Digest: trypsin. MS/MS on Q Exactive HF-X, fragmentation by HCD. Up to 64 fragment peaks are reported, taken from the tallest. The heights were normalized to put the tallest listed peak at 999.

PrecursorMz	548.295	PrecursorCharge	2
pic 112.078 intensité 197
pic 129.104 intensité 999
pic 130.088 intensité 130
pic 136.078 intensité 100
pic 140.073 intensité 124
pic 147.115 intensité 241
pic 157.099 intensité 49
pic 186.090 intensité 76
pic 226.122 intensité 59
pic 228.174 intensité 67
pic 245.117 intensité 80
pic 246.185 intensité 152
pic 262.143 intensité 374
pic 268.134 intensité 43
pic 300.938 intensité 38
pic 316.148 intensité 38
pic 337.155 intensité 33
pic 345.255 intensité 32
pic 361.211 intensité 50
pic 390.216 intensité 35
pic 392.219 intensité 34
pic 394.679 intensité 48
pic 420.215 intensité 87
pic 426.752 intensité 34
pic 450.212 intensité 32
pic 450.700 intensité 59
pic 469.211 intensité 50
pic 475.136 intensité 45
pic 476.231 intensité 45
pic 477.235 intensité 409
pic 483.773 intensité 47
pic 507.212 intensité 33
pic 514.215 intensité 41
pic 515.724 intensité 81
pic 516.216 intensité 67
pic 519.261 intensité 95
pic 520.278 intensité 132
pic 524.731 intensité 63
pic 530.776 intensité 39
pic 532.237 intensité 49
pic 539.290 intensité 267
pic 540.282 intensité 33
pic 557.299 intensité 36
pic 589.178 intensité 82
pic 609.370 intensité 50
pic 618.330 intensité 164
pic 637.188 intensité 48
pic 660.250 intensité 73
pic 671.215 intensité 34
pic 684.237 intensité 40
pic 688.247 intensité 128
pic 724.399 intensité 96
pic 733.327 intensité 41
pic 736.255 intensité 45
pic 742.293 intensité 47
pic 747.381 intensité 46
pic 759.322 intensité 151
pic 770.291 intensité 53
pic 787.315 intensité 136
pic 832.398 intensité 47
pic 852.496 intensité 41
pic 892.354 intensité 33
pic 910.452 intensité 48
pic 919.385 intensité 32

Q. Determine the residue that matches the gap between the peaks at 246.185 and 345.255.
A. The step is 99.070; valine (V) has residue mass 99.068 and matches it.

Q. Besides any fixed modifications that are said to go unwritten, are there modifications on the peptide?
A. Modifications to report: none.

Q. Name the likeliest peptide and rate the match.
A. ENKDTYVVK - 99%

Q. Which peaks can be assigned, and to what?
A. y(1) at 147.12; y(2) at 246.19; y(3) at 345.26; y(5) at 609.37; y(6) at 724.40; y(7) at 852.50; y(7)++ at 426.75; y(8)++ at 483.77; y(1)-H2O at 129.10; y(1)-NH3 at 130.09; y(2)-H2O at 228.17; b(4)-H2O at 469.21; b(6)-H2O at 733.33; b(7)-H2O at 832.40; precursor-H2O++ at 539.29; immonium Y at 136.08